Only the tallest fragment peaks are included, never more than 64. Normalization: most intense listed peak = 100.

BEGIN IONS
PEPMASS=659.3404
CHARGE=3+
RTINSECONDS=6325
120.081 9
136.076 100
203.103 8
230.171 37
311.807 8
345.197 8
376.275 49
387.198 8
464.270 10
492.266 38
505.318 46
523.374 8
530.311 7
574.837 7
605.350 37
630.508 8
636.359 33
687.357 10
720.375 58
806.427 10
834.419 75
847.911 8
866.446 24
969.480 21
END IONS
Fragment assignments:
- imm. F, 120.081
- imm. Y, 136.076
- tag ion, 230.171
- b1, 345.197
- y1, 376.275
- a2, 464.270
- b2, 492.266
- y2, 505.318
- b3, 605.350
- y3, 636.359
- b4, 720.375
- a5, 806.427
- b5, 834.419
- y5, 866.446
Candidate sequences:
1) [TMT6plex]-DFIDNYLTEMEK[TMT6plex] [99%]
Calculated mass: 1975.0014 Da
Bond coverage: 9 of 11
Organism: Danio rerio
Residues the ladder does not order: Y6-L7, T8-E9

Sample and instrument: Derived from Danio rerio. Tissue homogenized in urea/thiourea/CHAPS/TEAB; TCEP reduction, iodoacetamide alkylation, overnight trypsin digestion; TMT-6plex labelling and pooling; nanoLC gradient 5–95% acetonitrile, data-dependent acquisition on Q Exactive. Enzymatic digestion was performed using trypsin. Mass spectrometer: Q Exactive.